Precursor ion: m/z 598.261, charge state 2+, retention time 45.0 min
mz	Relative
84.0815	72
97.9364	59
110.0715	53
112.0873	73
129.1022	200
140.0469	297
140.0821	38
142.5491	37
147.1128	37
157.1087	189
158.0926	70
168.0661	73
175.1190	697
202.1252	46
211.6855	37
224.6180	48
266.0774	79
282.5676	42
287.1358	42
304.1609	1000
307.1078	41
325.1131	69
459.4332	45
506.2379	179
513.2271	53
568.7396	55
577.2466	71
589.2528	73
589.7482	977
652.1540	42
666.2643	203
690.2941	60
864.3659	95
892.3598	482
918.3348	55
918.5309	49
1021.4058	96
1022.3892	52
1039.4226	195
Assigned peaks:
- y1, 175.1190
- y2, 304.1609
- y5, 690.2941
- y8, 1039.4226
- b4, 506.2379
- b5, 666.2643
- b7, 892.3598
- b8, 1021.4058
- y1-H2O, 157.1087
- y1-NH3, 158.0926
- y2-NH3, 287.1358
- y4-NH3, 513.2271
- y8-NH3, 1022.3892
- a7, 864.3659
- parent-H2O 2+, 589.2528
- parent-NH3 2+, 589.7482
- R-NH3 immonium, 112.0873
Shortlist:
1) RGYEC(cam)PEER (confidence 99%)
PTMs: carbamidomethylation on C5 | Measured neutral mass: 1194.507 Da | Order not shown by the fragments: G2-E4, P6-E7

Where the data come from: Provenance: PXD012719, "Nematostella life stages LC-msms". Species: Nematostella vectensis. Proteins were digested with trypsin. Instrument: Q Exactive (fragmentation by HCD).